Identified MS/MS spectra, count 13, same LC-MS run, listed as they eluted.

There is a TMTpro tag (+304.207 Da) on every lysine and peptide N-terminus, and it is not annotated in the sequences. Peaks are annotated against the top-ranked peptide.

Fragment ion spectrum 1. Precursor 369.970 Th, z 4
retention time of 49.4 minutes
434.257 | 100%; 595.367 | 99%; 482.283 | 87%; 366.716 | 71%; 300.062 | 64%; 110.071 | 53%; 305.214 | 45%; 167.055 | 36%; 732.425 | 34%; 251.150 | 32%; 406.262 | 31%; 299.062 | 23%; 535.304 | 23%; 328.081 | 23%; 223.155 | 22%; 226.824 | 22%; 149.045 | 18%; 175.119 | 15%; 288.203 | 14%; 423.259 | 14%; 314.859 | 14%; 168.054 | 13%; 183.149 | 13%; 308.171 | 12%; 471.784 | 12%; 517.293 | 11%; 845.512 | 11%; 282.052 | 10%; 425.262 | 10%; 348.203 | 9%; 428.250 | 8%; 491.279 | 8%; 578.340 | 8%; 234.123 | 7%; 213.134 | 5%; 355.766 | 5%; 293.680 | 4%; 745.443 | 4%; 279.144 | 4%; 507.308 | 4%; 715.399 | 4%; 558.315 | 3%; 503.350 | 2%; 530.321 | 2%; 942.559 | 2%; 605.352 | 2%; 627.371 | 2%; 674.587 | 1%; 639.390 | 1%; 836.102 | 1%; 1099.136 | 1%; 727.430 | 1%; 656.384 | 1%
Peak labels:
110.071,imm(H)
175.119,y1
213.134,y3^2
223.155,int(LH-CO)
251.150,int(LH)
288.203,y2
305.214,cleaved tag
308.171,int(HLG)
314.859,y8^3
348.203,int(PLH)
366.716,y6^2
406.262,a1
423.259,y7^2
425.262,y3
434.257,b1
471.784,y8^2
482.283,y4
507.308,a2
517.293,b2-H2O
535.304,b2
578.340,y5-NH3
595.367,y5
715.399,y6-NH3
727.430,b4-H2O
732.425,y6
745.443,b4
845.512,y7
942.559,y8
Candidates: {"ETPLHLGHLR": "near certain"}
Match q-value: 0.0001; Residues whose order the peaks leave open: none

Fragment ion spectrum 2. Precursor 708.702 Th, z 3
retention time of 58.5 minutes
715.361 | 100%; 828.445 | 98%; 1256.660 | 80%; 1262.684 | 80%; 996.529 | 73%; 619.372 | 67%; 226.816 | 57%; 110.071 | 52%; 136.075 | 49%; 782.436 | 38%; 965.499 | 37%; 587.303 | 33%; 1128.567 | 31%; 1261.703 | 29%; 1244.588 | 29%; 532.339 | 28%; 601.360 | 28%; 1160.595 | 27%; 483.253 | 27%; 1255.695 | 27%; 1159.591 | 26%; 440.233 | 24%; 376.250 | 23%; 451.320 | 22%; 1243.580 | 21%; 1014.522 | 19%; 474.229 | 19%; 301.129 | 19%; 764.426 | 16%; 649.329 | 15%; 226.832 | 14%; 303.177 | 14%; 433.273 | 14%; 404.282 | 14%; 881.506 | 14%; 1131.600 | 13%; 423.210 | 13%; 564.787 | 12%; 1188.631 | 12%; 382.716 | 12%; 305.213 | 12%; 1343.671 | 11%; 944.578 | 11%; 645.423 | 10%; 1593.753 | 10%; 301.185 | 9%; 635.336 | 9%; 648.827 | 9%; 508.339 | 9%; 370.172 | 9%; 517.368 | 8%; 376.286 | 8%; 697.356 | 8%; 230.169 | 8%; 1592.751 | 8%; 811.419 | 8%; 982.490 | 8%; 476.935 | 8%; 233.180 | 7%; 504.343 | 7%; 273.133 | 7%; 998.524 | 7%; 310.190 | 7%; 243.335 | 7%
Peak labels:
110.071,imm(H)
136.075,imm(Y)
273.133,int(YH-CO)
301.129,int(YH)
303.177,y2
305.213,cleaved tag
376.250,b1
423.210,y3-NH3
433.273,b2
440.233,y3
483.253,y7^2
504.343,a3
532.339,b3
564.787,y8^2
587.303,y4
601.360,b4-H2O
619.372,b4
648.827,b9^2
715.361,y5
764.426,b5-H2O
782.436,b5
811.419,y6-NH3
828.445,y6
881.506,b6
965.499,y7
996.529,b7
1128.567,y8
1131.600,a8
1159.591,b8
1160.595,b8 iso1
1243.580,y9
1244.588,y9 iso1
1592.751,y12
1593.753,y12 iso1
Candidates: {"AGVSYVDYHIQFHQR": "near certain"}
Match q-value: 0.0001; Residues whose order the peaks leave open: Q14-R15

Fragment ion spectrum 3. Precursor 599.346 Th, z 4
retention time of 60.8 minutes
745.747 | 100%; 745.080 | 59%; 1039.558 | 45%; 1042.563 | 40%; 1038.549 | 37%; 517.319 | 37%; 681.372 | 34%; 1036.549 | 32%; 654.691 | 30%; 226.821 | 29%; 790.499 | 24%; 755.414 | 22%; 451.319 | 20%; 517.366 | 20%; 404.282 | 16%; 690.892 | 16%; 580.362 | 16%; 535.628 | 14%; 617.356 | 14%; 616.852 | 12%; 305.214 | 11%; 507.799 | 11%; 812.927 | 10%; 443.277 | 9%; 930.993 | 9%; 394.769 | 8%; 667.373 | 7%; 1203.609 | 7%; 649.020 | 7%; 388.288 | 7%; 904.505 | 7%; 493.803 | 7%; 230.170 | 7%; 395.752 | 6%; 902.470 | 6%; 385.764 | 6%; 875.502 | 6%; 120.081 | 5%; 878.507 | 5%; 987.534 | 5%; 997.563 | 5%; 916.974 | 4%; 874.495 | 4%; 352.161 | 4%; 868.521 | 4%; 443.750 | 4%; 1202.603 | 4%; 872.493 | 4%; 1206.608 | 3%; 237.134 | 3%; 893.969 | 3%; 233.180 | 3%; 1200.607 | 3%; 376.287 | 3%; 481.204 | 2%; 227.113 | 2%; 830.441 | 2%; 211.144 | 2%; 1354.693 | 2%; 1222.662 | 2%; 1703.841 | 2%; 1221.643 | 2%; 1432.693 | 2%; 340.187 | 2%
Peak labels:
120.081,imm(F)
305.214,cleaved tag
340.187,int(PLE)
376.287,a1
385.764,b4^2
395.752,y4^2
404.282,b1
443.277,b5^2
451.319,y1
507.799,b6^2
517.319,y6^2
517.366,b2
535.628,b11^3
580.362,y2
616.852,b8^2
617.356,y8^2
681.372,b9^2
690.892,y9^2
755.414,y10^2
790.499,y4
812.927,y11^2
868.521,b5-NH3
930.993,y13-NH3^2
987.534,y14-NH3^2
997.563,b6-NH3
Candidates: {"VLPRDEFAESRPLEK": "near certain"}
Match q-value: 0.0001; Residues whose order the peaks leave open: P3-R4, S10-R11, P12-L13

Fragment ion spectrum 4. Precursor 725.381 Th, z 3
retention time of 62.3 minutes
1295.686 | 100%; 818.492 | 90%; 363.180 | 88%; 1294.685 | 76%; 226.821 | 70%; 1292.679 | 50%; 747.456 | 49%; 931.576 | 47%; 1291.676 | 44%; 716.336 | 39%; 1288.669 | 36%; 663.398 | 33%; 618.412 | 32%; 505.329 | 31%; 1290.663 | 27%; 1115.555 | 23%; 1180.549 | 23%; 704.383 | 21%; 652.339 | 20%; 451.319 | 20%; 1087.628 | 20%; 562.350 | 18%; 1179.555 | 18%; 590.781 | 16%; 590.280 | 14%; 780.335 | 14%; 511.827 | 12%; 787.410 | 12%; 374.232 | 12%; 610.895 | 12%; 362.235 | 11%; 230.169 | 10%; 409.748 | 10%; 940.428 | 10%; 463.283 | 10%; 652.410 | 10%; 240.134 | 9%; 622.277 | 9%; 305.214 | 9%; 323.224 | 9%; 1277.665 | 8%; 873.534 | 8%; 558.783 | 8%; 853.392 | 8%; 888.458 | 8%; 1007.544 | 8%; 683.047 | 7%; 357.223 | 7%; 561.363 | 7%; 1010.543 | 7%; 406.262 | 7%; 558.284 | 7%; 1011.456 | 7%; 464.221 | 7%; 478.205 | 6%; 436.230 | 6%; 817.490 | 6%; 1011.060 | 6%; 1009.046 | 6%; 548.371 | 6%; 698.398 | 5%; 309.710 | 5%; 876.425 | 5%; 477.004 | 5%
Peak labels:
240.134,int(PAA)
305.214,cleaved tag
357.223,y3-CH4SO
406.262,b1
464.221,int(PAASH)
505.329,b2
590.280,y11-CH4SO^2
590.781,y11-CH4SO^2 iso1
618.412,b3
622.277,y11^2
716.336,y6-CH4SO
747.456,b4
780.335,y6
818.492,b5
853.392,y7-CH4SO
876.425,y16-NH3^2
931.576,b6
940.428,y8-CH4SO
1179.555,y11-CH4SO
1180.549,y11-CH4SO iso1
Candidates: {"TVLEALPAASHPM(ox)DVM(ox)R": "very likely"}
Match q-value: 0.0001; Residues whose order the peaks leave open: P7-H11, P12-R17
Another precursor seems to contribute: GTVTPIVDMGR (2+, m/z 725.41): y3 363.180, b2 463.283, y4 478.205, b3 562.350, b4 663.398, y7 787.410, b6 873.534, y8 888.458, b8 1087.628

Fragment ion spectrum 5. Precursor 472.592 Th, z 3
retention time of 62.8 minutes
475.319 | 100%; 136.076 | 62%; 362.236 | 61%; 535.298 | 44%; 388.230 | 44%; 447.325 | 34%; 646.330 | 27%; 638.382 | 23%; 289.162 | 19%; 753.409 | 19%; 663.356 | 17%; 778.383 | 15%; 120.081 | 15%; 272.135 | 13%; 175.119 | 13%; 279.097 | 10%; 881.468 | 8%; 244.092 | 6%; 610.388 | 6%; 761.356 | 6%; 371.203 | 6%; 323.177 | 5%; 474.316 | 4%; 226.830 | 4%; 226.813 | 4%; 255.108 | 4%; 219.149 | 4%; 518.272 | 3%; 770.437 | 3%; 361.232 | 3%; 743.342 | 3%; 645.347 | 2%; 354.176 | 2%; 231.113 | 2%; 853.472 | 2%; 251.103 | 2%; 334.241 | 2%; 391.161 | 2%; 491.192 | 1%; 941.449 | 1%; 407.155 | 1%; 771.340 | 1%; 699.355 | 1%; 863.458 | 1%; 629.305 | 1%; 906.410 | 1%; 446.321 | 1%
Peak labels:
120.081,imm(F)
136.076,imm(Y)
175.119,y1
244.092,int(DQ)
251.103,int(YD-CO)
272.135,y2-NH3
279.097,int(YD)
289.162,y2
334.241,a1
362.236,b1
371.203,y3-NH3
388.230,y3
391.161,int(DQF)
407.155,int(YDQ)
447.325,a2
475.319,b2
518.272,y4-NH3
535.298,y4
610.388,a3
638.382,b3
646.330,y5-NH3
663.356,y5
753.409,b4
761.356,y6-NH3
778.383,y6
853.472,a5
863.458,b5-H2O
881.468,b5
941.449,y7
Candidates: {"GIYDQFVNR": "near certain"}
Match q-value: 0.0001; Residues whose order the peaks leave open: none

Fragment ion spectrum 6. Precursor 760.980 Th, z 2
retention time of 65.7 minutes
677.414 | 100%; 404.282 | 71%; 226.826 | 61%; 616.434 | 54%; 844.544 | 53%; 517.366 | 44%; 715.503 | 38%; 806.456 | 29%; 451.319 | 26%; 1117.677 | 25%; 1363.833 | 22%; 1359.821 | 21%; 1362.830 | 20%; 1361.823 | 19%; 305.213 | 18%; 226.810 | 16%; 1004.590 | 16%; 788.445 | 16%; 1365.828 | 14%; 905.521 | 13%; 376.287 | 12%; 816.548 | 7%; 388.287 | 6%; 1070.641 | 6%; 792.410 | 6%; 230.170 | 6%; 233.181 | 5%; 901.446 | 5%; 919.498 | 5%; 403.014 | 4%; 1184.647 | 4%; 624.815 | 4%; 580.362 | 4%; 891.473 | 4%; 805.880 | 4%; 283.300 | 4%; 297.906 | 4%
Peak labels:
305.213,cleaved tag
376.287,a1
404.282,b1
451.319,y1
517.366,b2
580.362,y2
616.434,b3
677.414,y3
715.503,b4
788.445,y4-H2O
806.456,y4
816.548,a5
844.544,b5
905.521,y5
1004.590,y6
1070.641,b7
1117.677,y7
Candidates: {"VIVVEPEK": "near certain"}
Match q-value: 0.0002; Residues whose order the peaks leave open: none

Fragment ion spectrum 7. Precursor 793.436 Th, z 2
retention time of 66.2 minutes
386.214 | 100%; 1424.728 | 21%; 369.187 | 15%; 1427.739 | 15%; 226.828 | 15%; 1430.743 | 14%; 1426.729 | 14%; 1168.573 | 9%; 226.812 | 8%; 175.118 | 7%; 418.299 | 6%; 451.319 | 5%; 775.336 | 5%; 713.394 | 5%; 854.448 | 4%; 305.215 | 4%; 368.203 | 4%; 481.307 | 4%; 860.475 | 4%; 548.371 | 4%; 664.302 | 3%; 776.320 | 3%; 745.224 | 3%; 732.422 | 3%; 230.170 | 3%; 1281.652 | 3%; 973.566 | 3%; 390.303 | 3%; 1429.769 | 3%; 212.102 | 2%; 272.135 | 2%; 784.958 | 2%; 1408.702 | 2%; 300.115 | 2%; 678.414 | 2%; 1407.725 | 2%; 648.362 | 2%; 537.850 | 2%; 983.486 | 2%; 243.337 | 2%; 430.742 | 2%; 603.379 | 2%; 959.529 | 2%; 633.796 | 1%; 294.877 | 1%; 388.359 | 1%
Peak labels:
175.118,y1
305.215,cleaved tag
390.303,a1
418.299,b1
603.379,b3
732.422,b4
854.448,y6
860.475,b5
973.566,b6
983.486,y7
1168.573,y9
Candidates: {"IGQEQLQFYR": "very likely"}
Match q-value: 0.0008; Residues whose order the peaks leave open: G2-Q3, Q7-Y9

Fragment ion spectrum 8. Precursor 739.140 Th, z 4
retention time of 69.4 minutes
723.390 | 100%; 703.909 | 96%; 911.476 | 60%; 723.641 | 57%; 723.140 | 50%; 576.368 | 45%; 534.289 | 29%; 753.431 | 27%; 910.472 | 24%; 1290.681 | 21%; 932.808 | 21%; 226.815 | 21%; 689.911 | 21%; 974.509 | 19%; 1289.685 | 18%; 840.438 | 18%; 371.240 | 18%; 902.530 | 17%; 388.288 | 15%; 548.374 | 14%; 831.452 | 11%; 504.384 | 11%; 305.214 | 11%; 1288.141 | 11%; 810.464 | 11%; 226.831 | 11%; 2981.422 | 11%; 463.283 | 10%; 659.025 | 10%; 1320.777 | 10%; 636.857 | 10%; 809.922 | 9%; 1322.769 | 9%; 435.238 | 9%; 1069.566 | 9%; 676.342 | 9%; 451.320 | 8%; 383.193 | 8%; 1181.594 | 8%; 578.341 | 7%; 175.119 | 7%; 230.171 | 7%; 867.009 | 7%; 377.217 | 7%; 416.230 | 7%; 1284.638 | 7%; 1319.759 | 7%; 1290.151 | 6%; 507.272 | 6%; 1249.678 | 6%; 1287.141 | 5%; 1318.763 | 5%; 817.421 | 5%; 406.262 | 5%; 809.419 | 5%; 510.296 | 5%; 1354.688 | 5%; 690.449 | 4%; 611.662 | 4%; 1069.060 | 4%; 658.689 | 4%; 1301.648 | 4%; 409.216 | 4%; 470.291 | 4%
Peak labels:
175.119,y1
305.214,cleaved tag
371.240,y3-CH4SO
377.217,y7-CH4SO^2
409.216,y7^2
435.238,y3
470.291,b3^2
507.272,b2
534.289,b9^3
636.857,b6^2
658.689,b12^3
723.140,parent-CH4SO^4
723.390,parent-CH4SO^4 iso1
723.641,parent-CH4SO^4 iso2
817.421,y7
840.438,b17^3
1069.060,b13^2
1069.566,b13^2 iso1
1289.685,y11-CH4SO
1290.681,y11-CH4SO iso1
Candidates: {"SDKFGEGRDPYLYPGLDIM(ox)R": "very likely"}
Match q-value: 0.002; Residues whose order the peaks leave open: S1-D2, F4-E6, G7-D9, P10-L12, P14-D17, I18-M19

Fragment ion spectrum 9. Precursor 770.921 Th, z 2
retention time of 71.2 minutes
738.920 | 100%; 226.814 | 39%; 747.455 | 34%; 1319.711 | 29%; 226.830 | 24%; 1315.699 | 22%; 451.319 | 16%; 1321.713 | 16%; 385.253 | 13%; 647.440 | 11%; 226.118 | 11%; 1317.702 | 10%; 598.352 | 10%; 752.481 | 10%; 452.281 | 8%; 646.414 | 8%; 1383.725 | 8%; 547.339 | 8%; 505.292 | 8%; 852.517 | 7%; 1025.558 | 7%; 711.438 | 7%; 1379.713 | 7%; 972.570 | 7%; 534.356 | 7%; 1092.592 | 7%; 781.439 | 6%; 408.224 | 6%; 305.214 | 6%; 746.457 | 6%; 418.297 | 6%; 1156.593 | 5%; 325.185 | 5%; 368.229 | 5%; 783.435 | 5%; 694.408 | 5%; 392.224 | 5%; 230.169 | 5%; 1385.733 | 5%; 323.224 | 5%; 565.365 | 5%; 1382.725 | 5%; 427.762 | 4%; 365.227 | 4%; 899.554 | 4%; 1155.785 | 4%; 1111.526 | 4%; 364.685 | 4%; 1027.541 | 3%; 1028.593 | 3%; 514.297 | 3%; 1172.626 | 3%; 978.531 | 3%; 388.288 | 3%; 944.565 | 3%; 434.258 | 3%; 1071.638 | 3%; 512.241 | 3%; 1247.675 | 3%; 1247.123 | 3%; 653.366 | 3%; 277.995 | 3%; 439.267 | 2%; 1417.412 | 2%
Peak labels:
305.214,cleaved tag
368.229,y3-NH3
385.253,y3
452.281,b1
514.297,y4
565.365,b2
694.408,b3
738.920,parent-CH4SO^2
781.439,b4
783.435,y7-CH4SO
1025.558,y9-CH4SO
1027.541,b6
1092.592,b7-CH4SO
1156.593,b7
Candidates: {"FIESVM(ox)EPLR": "very likely"}
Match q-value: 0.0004; Residues whose order the peaks leave open: V5-M6, P8-R10
Another precursor seems to contribute: LEVTPQVTADGSVIM(ox)K (3+, m/z 771.44): y1 451.319, b2 547.339, y2 598.352, y3 711.438, b4 747.455, b6 972.570, b7 1071.638

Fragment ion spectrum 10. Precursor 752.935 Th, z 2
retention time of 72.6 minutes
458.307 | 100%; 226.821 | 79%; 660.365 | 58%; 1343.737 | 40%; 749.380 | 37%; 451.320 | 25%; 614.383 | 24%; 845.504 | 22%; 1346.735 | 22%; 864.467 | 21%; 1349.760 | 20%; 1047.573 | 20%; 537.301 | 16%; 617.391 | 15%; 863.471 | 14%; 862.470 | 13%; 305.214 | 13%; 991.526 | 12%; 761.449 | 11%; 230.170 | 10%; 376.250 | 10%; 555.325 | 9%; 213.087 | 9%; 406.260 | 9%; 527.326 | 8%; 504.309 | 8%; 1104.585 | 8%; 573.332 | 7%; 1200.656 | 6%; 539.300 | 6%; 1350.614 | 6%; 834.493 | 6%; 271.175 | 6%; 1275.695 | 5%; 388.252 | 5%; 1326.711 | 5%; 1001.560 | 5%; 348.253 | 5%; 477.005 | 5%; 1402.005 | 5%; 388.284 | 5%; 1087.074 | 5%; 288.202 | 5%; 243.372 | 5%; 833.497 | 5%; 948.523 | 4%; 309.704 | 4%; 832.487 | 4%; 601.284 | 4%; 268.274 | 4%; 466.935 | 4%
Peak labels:
271.175,y2-NH3
288.202,y2
305.214,cleaved tag
348.253,a1
376.250,b1
458.307,y4
504.309,b2
555.325,y5-H2O
573.332,y5
617.391,b3
660.365,y6
845.504,b5
1001.560,y9
1104.585,b8
Candidates: {"AQLLDSDGLLR": "near certain"}
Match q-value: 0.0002; Residues whose order the peaks leave open: L4-D5, L10-R11

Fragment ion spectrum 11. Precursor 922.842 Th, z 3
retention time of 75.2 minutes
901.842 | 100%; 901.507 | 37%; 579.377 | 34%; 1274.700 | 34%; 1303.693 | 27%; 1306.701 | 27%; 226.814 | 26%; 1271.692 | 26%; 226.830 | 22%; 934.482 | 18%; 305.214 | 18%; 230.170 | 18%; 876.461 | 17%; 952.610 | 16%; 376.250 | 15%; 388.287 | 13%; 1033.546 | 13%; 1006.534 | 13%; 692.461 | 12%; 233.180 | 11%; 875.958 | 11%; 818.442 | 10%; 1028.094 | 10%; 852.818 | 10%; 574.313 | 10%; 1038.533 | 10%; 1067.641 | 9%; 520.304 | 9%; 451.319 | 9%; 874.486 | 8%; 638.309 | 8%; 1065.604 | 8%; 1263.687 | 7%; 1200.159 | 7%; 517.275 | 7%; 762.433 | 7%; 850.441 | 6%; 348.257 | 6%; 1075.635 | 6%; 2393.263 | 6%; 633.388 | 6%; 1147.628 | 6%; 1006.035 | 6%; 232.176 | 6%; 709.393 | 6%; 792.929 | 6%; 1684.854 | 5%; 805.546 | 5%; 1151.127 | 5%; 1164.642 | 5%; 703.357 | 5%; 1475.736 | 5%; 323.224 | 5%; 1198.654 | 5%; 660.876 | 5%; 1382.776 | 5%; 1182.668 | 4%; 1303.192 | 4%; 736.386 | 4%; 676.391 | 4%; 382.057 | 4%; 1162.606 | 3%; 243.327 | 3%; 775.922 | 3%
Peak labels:
305.214,cleaved tag
348.257,a1
376.250,b1
574.313,b3-CH4SO
579.377,y2
638.309,b3
692.461,y3
703.357,b4-CH4SO
736.386,b8^2
792.929,b9^2
805.546,y4
850.441,b10^2
901.507,parent-CH4SO^3
901.842,parent-CH4SO^3 iso1
952.610,y5
1067.641,y6
1164.642,y7-H2O
1182.668,y7
1382.776,y9
Candidates: {"AM(ox)DEQGKSLDDFLIKQ": "near certain"}
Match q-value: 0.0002; Residues whose order the peaks leave open: M2-D3, E4-K7, K15-Q16

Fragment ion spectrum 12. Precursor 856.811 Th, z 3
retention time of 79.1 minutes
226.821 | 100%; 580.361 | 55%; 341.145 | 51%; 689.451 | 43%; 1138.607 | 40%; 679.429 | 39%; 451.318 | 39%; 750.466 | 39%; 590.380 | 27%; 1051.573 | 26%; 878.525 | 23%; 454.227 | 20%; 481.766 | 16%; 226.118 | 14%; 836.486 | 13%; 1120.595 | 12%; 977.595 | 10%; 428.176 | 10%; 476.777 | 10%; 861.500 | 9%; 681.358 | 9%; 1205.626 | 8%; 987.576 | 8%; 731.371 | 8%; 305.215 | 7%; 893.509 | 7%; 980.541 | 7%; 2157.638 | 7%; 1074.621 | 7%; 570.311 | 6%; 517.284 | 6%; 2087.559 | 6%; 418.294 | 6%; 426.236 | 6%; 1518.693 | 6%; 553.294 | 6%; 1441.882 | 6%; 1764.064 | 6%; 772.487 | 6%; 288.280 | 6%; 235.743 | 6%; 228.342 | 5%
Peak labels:
226.118,int(PQ)
305.215,cleaved tag
341.145,int(PQD)
428.176,int(SPQD)
451.318,y1
454.227,int(PQDL)
553.294,int(PQDLV)
580.361,y2
590.380,b3
679.429,y3
681.358,int(PQDLVQ)
689.451,b4
750.466,y4
772.487,b5-CH4SO
836.486,b5
861.500,y5-NH3
878.525,y5
893.509,b6
977.595,y6
980.541,b7
987.576,b8-CH4SO
1051.573,b8
1120.595,b9-H2O
1138.607,b9
Candidates: {"TALVM(ox)GSASPQDLVQAVEK": "near certain"}
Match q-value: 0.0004; Residues whose order the peaks leave open: T1-L3, P10-L13

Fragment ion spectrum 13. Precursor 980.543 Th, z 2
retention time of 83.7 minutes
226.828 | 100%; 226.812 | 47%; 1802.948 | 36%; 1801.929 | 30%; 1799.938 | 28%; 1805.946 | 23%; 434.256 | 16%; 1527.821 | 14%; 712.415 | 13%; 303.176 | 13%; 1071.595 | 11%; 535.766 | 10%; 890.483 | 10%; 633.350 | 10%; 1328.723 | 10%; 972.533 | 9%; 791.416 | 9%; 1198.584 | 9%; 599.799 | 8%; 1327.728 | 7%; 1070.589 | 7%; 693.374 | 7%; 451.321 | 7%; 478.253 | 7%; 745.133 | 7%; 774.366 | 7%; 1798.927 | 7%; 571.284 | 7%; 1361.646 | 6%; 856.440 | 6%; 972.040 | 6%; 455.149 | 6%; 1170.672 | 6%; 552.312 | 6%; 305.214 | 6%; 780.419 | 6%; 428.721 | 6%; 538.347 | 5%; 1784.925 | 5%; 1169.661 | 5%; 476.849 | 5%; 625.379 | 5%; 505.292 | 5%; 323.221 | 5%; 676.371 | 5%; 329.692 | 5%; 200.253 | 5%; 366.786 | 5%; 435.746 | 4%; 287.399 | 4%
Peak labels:
303.176,y2
305.214,cleaved tag
434.256,b1
505.292,b2
633.350,b3
791.416,b5
890.483,b6
1070.589,y10
1169.661,y11
1170.672,y11 iso1
1327.728,y13
1328.723,y13 iso1
Candidates: {"EAQSAVAAAQALLEQR": "very likely"}
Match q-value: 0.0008; Residues whose order the peaks leave open: S4-A5, A7-E14, Q15-R16

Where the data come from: The peptides come from proteins digested with trypsin. Spectra were acquired on Orbitrap Fusion Lumos.